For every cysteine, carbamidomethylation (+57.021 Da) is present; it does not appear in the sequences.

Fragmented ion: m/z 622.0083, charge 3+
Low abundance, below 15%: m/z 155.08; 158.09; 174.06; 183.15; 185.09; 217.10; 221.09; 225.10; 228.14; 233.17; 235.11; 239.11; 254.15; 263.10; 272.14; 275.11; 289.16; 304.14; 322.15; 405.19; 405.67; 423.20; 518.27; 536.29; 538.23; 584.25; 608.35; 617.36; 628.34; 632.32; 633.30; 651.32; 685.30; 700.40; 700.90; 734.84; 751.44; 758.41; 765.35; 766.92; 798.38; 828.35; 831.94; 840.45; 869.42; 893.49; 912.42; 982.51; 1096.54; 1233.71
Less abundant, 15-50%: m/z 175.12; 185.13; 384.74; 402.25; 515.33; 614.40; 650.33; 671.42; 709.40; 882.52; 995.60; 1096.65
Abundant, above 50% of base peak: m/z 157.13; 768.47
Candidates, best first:
  ALFDPSHTLNPGVILNR	0.99
Modified residues: none
Molecular formula: C84H134N24O24
Precursor error: +1.5 ppm
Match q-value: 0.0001
Precursor neutral mass: 1863.003 Da
Marked peaks:
internal PG: 155.08
a2: 157.13
y1-NH3: 158.09
y1: 175.12
internal PS: 185.09
b2: 185.13
internal SH: 225.10
internal LN: 228.14
internal FD-CO: 235.11
internal HT: 239.11
internal PGV: 254.15
internal FD: 263.10
y2-NH3: 272.14
y2: 289.16
internal PSH-H2O: 304.14
internal PSH: 322.15
y7++: 384.74
y3: 402.25
internal PSHT: 423.20
y4: 515.33
internal PSHTL: 536.29
y11-H2O++: 608.35
y5: 614.40
y11++: 617.36
internal PSHTLN: 650.33
y6: 671.42
y13-H2O++: 700.40
y13-H2O++ iso1: 700.90
y13++: 709.40
y7-NH3: 751.44
y14-NH3++: 758.41
y14++: 766.92
y7: 768.47
y15++: 840.45
b8: 869.42
y8: 882.52
b9: 982.51
y9: 995.60
b10: 1096.54
y10: 1096.65
y11: 1233.71

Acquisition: Origin (species): Chlamydomonas reinhardtii. The digestion used trypsin. The peptides were measured on Orbitrap Exploris 480.